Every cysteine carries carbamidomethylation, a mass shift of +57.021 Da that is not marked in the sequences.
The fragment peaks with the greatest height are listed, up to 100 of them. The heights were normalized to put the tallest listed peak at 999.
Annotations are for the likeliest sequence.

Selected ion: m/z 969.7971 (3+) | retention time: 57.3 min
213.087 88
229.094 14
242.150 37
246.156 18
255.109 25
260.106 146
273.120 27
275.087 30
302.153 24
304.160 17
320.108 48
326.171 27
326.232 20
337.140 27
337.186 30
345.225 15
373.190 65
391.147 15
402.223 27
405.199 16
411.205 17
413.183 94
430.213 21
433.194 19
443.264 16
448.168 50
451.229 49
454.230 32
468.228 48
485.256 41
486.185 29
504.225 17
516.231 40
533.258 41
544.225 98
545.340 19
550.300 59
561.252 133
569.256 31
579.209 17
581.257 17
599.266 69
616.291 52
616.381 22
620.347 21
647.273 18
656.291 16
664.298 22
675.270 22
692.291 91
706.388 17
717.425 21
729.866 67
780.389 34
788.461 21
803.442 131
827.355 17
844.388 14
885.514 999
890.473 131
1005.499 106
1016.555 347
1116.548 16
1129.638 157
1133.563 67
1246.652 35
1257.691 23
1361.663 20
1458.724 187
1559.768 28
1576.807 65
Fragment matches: 304.160 y2 +ER | 451.229 y3 +F | 550.300 y4 +V | 706.388 y6 +GV | 803.442 y7 +P | 402.223 y7++ | 890.473 y8 +S | 1005.499 y9 +D | 1133.563 y10 +Q | 1246.652 y11 +L | 1361.663 y12 +D | 1458.724 y13 +P | 729.866 y13++ | 1559.768 y14 +T | 780.389 y14++ | 273.120 b3 +ANS | 844.388 b9 | 255.109 b3-H2O | 413.183 b5-H2O | 827.355 b9-NH3 | 326.171 internal PDL | 454.230 internal PDLQ | 569.256 internal PDLQD | 656.291 internal PDLQDS
Sequence: ANSASANDLYNNLTPDLQDSPGVVFER
Match probability: 0.99
Theoretical neutral mass: 2906.3682 Da; Error: +0.4 ppm; Explained intensity: 28%; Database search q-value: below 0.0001; Order taken from the database: A1-S3, A4-L9, Y10-L13, G22-V23, E26-R27

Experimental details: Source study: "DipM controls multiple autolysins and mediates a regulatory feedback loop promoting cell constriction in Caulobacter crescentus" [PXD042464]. The sample was prepared from Caulobacter vibrioides. Experimental condition: strain: NA1000 derivative; material: cells; extract: anti-FLAG co-immunoprecipitation after formaldehyde crosslinking. Digestion was done with trypsin. For these measurements the instrument was Q Exactive Plus and fragmentation was done by HCD.